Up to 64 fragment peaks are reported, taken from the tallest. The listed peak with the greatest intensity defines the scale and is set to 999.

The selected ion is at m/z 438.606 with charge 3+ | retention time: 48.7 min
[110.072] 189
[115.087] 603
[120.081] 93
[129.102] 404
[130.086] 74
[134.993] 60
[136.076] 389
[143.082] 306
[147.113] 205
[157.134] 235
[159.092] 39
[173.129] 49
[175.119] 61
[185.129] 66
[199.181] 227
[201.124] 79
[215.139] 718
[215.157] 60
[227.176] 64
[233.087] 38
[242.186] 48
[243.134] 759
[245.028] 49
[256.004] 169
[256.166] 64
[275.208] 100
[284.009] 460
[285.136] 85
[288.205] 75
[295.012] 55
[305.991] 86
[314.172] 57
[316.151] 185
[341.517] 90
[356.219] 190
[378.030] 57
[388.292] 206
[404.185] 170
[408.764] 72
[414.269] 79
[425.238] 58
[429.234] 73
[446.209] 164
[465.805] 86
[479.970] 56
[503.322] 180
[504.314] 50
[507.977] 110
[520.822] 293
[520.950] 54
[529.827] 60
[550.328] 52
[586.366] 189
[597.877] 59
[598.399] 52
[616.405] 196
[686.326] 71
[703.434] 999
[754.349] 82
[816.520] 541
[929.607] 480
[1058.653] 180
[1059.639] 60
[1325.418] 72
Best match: AALELLSLDLKK
Estimated probability: 0.99
Formula: C60H108N14O18; Monoisotopic mass: 1312.7966 Da; Matched intensity: 71%; Bonds covered: 10 of 11; Protein match: Centrosome-associated protein CEP250 (CEP250, Q9BV73); Protein positions: 1456-1467; Organism: Homo sapiens; Observed mass: 1312.796 Da
Identified fragments:
- 115.087: a2
- 129.102: y1-H2O
- 130.086: y1-NH3
- 143.082: b2
- 147.113: y1
- 157.134: int. AL-CO
- 173.129: int. LS-CO
- 185.129: int. AL
- 199.181: int. LL-CO
- 201.124: int. LS
- 215.139: int. LE-CO
- 227.176: int. LL
- 242.186: int. LK
- 243.134: int. LE
- 256.166: b3
- 275.208: y2
- 314.172: int. ALE
- 316.151: int. SLD
- 356.219: int. LEL
- 388.292: y3
- 408.764: y7++
- 429.234: int. LSLD
- 503.322: y4
- 520.822: y9-H2O++
- 529.827: y9++
- 586.366: y10++
- 598.399: y5-H2O
- 616.405: y5
- 703.434: y6
- 816.520: y7
- 929.607: y8
- 1058.653: y9

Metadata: The origin of the sample is Homo sapiens. The digestion used trypsin. Fragmentation used: HCD.